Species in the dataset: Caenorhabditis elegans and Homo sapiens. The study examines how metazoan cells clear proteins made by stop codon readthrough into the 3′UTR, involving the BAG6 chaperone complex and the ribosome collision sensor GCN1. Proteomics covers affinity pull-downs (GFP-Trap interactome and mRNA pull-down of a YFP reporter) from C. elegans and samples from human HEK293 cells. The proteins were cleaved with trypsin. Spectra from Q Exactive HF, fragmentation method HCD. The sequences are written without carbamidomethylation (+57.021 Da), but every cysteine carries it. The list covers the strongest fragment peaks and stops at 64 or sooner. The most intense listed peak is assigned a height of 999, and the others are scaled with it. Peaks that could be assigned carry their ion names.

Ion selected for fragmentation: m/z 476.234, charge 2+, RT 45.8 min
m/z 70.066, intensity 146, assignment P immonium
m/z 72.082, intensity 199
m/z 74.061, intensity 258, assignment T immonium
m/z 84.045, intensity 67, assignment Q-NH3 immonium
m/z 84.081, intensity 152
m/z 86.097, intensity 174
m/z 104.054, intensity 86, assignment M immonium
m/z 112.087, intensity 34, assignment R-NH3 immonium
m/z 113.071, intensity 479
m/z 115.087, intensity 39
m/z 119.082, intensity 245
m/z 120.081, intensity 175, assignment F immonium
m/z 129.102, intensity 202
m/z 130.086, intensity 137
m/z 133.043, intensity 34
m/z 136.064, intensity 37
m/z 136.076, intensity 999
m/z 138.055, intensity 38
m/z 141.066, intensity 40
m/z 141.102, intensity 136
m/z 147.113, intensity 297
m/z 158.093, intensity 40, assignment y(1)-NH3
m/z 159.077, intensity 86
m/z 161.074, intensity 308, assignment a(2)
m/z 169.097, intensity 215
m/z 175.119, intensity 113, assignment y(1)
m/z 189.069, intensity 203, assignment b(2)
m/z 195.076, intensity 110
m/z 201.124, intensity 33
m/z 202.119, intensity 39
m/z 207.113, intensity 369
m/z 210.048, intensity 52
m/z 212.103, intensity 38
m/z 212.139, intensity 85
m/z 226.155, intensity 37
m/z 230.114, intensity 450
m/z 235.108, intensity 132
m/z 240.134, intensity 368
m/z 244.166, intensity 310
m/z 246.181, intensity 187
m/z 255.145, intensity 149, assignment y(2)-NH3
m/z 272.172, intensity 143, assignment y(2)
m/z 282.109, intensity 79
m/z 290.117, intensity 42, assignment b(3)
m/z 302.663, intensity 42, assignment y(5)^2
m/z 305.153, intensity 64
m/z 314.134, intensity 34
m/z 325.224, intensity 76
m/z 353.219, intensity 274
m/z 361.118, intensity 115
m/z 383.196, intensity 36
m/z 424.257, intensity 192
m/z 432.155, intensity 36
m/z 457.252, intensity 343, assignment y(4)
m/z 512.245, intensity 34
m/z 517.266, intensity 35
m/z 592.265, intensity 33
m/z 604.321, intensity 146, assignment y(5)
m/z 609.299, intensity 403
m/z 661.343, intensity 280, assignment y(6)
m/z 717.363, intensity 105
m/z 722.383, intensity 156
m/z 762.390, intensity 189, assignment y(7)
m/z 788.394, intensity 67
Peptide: GMTGFGQPR selected as M+1
Certainty: 80%
Runners-up: YAAECLPK 15%
The evidence is split between these peptides.